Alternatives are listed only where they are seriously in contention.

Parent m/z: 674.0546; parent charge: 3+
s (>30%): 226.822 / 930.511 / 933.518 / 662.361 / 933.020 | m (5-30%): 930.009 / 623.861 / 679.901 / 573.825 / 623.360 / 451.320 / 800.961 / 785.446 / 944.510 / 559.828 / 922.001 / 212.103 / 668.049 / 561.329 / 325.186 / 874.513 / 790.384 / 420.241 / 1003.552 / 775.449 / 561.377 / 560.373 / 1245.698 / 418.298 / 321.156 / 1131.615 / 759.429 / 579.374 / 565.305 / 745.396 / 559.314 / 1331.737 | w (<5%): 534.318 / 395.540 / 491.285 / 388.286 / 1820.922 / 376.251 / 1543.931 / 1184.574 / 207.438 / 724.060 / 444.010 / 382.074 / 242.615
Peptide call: [+304.2071]-DRISIQEVIPNIYR (prob. 0.99)
Modifications: a TMTpro tag on the N-terminus
Elemental formula: C84[13C]7H151N23[15N]2O26
Theoretical neutral mass: 2019.1438 Da
Mass error: -0.9 ppm
Intensity explained: 35%
Bonds covered: 9 of 13
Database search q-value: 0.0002
Protein: Probable potassium transport system protein Kup (kup, Q6MLL0)
Protein positions: 563-576
Species: Bdellovibrio bacteriovorus
Residues the ladder does not order: R2-I3, S4-I5, I12-R14
Matched peaks:
| m/z | ion |
|---|---|
| 321.156 | y2-NH3 |
| 325.186 | int IPN |
| 420.241 | b1 |
| 559.314 | b2-NH3 |
| 565.305 | y4 |
| 573.825 | b7^2 |
| 623.360 | b8^2 |
| 623.861 | b8^2 M+1 |
| 662.361 | y5 |
| 668.049 | parent-H2O^3 |
| 679.901 | b9^2 |
| 759.429 | b4-NH3 |
| 775.449 | y6 |
| 785.446 | b11^2 |
| 800.961 | y13^2 |
| 874.513 | y7 |
| 1003.552 | y8 |
| 1131.615 | y9 |
| 1245.698 | b8 |
| 1331.737 | y11 |

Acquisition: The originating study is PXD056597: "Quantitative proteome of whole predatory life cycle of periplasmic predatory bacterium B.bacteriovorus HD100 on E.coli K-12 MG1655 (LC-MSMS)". The biological material was derived from Bdellovibrio bacteriovorus HD100. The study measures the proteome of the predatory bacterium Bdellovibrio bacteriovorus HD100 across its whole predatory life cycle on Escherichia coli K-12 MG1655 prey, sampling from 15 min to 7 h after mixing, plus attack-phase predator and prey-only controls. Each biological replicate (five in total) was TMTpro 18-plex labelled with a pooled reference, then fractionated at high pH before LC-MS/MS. Experimental condition: strain: HD100 and K-12 MG1655; material: cell pellet; genotype: wild type; medium: Ca/HEPES buffer. Peptides were produced with trypsin as the protease. Data acquired on Orbitrap Fusion Lumos.